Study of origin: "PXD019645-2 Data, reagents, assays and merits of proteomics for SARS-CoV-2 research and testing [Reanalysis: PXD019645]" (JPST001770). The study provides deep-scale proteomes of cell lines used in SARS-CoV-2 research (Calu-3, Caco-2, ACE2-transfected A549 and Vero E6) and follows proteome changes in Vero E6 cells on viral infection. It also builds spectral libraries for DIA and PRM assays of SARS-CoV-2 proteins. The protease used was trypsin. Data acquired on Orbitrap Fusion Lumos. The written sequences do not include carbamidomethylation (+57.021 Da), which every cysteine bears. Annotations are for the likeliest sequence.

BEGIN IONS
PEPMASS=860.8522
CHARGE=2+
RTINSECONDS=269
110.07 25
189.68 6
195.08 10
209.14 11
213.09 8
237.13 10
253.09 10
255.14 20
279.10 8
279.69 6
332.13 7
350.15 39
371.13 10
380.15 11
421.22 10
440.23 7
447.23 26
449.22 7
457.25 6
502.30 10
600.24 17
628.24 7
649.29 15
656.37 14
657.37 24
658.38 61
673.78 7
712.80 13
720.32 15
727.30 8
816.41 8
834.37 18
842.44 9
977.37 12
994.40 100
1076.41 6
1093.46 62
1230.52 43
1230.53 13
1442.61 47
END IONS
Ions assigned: {"y4": 447.23, "y6 +SD": 649.29, "y7 +A": 720.32, "y8 +N": 834.37, "y9 +C": 994.40, "y10 +V": 1093.46, "y11 +H": 1230.52, "y13 +PD": 1442.61, "b2 +YD": 279.10, "b5 +PDH": 628.24, "b6 +V": 727.30, "y9-NH3": 977.37, "y13-H2O^2": 712.80, "a5": 600.24, "internal-HV-CO": 209.14, "internal-DP": 213.09, "internal-HV": 237.13, "internal-DH": 253.09, "internal-PDH": 350.15, "immonium H": 110.07}
Best candidate: YDPDHVCNASDNTGR
Estimated confidence: very strong, 99%
Mods: only the fixed ones
Calculated monoisotopic mass: 1719.6907 Da
Error: -0.5 ppm
Share of listed intensity explained: 66%
Measured neutral mass: 1719.690 Da
Residues whose order the peaks leave open: Y1-D2, P3-D4, S10-D11, N12-R15